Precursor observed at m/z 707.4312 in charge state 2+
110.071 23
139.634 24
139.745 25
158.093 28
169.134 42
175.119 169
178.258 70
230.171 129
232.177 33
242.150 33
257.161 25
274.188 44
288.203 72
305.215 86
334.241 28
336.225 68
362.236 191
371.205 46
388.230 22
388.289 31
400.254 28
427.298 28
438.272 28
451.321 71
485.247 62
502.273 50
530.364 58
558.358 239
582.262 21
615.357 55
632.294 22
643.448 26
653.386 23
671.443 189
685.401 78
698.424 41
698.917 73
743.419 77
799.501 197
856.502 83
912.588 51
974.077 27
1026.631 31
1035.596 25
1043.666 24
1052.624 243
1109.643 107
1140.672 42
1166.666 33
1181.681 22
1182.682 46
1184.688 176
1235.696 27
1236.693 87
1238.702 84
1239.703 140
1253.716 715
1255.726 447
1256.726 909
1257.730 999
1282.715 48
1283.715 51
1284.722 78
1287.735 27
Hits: {"(+304.21)-GPVLQLNNVR": "near certain, 99%"}
Modified residues: a TMTpro tag on the N-terminus | Chemical formula: C56[13C]7H109N17[15N]2O17 | Monoisotopic mass: 1412.8424 Da | Species: Mus musculus | Measured neutral mass: 1412.848 Da
Matched peaks: y9 (1052.624), b3 (558.358), b5 (799.501), b1 (362.236), b4 (671.443), y1 (175.119), intact tag (305.215), y7 (856.502), y6 (743.419), prec-NH3++ (698.917), y4-NH3 (485.247), a3 (530.364), y5 (615.357), b6 (912.588), y4 (502.273), y3-NH3 (371.205), y2 (274.188), b8 (1140.672), prec-H2O++ (698.424), b7 (1026.631), a1 (334.241), y1-NH3 (158.093), int(PVLQ) (438.272), a4 (643.448), y9-NH3 (1035.596), y2-NH3 (257.161), y3 (388.230)

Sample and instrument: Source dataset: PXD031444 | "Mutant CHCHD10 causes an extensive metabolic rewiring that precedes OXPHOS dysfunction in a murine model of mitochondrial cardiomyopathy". Taxonomy: Mus musculus. The sample: material: heart. Enzyme: trypsin. Spectra were acquired by HCD fragmentation; the instrument was Orbitrap Fusion Lumos.